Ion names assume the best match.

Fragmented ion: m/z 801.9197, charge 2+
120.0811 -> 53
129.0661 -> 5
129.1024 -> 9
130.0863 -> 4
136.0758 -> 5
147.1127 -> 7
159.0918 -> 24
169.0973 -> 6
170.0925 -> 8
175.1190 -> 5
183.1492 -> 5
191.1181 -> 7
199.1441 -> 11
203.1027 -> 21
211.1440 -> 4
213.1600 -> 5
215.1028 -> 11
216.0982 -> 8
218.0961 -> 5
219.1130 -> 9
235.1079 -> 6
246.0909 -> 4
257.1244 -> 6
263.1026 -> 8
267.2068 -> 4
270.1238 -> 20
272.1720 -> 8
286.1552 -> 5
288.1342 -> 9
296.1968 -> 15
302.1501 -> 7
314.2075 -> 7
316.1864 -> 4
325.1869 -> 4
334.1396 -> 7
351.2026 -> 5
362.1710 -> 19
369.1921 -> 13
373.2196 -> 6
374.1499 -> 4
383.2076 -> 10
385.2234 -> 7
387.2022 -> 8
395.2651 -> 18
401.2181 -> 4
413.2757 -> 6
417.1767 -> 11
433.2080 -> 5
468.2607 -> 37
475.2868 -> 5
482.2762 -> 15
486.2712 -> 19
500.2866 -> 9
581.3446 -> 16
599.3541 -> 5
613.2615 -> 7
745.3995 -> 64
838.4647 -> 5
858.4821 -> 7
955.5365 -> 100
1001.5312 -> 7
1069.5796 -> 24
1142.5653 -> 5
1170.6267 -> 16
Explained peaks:
* 120.0811 = immonium F
* 129.0661 = internal GA
* 175.1190 = y1
* 183.1492 = internal PL-CO
* 191.1181 = internal FA-CO
* 211.1440 = internal PL
* 215.1028 = b2
* 216.0982 = internal TN
* 219.1130 = internal FA
* 235.1079 = internal DF-CO
* 263.1026 = internal DF
* 272.1720 = y2
* 325.1869 = internal NPL
* 334.1396 = internal DFA
* 362.1710 = b3
* 373.2196 = y3
* 433.2080 = b4
* 745.3995 = y7
* 858.4821 = y8
* 955.5365 = y9
* 1069.5796 = y10
* 1170.6267 = y11
Interpretation: VDFATNPLPGAFTPR
Reliability: 0.99
Modifications: none; Chemical formula: C74H111N19O21; Precursor mass error: +2.9 ppm; Share of listed intensity explained: 49%; Bond coverage: 10 of 14; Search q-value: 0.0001; Neutral mass: 1601.825 Da; Residues whose order the peaks leave open: V1-D2, P9-F12

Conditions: The proteins had been digested by trypsin. Measurements were performed with Q Exactive as the instrument.